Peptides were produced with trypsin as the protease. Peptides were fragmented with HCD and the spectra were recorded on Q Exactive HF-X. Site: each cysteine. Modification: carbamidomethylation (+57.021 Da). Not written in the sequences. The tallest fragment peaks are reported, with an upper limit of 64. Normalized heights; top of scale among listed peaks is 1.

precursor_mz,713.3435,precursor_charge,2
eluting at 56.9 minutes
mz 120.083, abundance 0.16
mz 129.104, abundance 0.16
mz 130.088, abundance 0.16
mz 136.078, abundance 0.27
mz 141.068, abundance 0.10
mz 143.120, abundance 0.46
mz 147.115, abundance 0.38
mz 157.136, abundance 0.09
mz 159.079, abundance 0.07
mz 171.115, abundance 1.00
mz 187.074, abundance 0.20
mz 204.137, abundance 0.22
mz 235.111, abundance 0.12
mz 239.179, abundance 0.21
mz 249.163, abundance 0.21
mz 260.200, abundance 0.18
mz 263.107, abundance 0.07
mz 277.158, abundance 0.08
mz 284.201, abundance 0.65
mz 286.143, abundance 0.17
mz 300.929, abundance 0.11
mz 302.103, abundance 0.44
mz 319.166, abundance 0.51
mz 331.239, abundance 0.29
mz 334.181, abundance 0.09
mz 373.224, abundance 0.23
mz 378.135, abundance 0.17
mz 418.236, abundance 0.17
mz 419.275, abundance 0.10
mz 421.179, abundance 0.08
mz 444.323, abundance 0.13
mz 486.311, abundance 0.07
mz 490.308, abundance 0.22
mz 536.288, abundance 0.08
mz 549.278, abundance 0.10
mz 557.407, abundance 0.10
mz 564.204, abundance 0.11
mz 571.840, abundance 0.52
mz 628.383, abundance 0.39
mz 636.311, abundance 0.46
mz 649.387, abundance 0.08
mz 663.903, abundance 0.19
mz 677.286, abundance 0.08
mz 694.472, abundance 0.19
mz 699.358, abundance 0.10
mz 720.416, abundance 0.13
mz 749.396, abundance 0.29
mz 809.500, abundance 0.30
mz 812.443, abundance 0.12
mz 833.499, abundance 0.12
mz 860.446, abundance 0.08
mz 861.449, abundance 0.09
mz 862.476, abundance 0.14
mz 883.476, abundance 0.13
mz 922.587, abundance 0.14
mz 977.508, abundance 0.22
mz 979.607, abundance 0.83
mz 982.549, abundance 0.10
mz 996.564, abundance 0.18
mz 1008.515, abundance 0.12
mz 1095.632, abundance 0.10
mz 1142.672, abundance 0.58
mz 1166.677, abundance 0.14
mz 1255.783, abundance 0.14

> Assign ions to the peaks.
- y1+, 147.115
- y2+, 204.137
- y3+, 319.166
- y4+, 418.236
- y5+, 549.278
- y6+, 636.311
- y7+, 749.396
- y8+, 862.476
- y9+, 977.508
- b2+, 187.074
- b3+, 302.103
- b5+, 564.204
- b6+, 677.286
- y1-H2O+, 129.104
- y1-NH3+, 130.088
- a2+, 159.079
- internal-DDF, 378.135
- imm. F, 120.083

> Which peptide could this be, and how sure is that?
ADDFDLISMVN[+0.9840]GK
ID confidence: 99%
Other candidates: nothing close

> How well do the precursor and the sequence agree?
The calculated value is m/z 713.3319, and the resulting error is +16.2 ppm.

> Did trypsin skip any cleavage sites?
None.

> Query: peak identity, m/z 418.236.
The ion y4+ accounts for m/z 418.236: the last 4 residues (VNGK), charge 1+.

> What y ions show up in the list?
y1, y2, y3, y4, y5, y6, y7, y8 and y9.